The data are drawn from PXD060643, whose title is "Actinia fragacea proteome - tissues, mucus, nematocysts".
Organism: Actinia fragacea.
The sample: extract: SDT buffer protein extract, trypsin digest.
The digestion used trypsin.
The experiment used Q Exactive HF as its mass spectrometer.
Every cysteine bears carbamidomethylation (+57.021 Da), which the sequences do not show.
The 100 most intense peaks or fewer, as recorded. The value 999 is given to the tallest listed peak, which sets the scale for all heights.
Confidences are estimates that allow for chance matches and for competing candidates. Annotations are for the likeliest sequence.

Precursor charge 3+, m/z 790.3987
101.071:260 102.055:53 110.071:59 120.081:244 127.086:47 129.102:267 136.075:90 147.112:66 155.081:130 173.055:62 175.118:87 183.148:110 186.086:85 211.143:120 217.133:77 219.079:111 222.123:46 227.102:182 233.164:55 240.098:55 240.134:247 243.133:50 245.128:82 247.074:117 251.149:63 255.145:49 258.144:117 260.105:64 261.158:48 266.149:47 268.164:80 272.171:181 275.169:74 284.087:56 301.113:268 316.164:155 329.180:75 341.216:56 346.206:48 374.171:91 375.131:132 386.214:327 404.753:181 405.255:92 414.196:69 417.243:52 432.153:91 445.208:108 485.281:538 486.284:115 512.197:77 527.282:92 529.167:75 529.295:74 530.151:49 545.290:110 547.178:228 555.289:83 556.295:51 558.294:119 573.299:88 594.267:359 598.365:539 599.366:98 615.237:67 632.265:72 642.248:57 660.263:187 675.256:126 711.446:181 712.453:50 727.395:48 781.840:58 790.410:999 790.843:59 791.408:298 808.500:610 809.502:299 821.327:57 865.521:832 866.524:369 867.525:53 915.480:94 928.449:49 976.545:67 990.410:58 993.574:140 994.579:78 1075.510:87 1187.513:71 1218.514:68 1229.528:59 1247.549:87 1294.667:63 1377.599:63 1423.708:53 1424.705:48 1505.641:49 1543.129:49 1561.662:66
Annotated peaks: y1 +R (175.12), y2 +P (272.17), y3 +N (386.21), y4 +V (485.28), y5 +L (598.37), y6 +L (711.45), y7 +P (808.50), y7++ (404.75), y8 +G (865.52), y9 +Q (993.57), y12 +GDE (1294.67), y13 +E (1423.71), b2 +EK (258.14), b5 +PFA (573.30), b9 (1075.51), b11 +GD (1247.55), b14 +EQG (1561.66), y2-NH3 (255.15), y9-NH3 (976.55), b2-H2O (240.13), b5-H2O (555.29), b8-H2O (928.45), b11-H2O (1229.53), a1 (102.06), int. GP-CO (127.09), int. GP (155.08), int. GD (173.06), int. PL-CO (183.15), int. QG (186.09), int. PL (211.14), int. PF-CO (217.13), int. PE (227.10), int. PF (245.13), int. GPL (268.16), int. PFA (316.16), int. PEF (374.17), int. FAPE (445.21), int. PEFEGD (675.26), Imm-Q (101.07), Imm-F (120.08), y7++ isotope (405.26), y4 isotope (486.28), b5-H2O isotope (556.30), y5 isotope (599.37), y6 isotope (712.45), y7 isotope (809.50), y8 isotope (866.52), y8 2nd isotope (867.53), y9 isotope (994.58), y13 isotope (1424.71)
Ranked matches:
1) EKPFAPEFEGDEQGPLLVNPR (99%)
Modified residues: none | Calculated monoisotopic mass: 2368.1699 Da | Mass error: +1.8 ppm | Backbone bonds with an ion: 14 of 20 | Residues the ladder does not order: E1-K2, P3-A5, P6-F8, G10-D11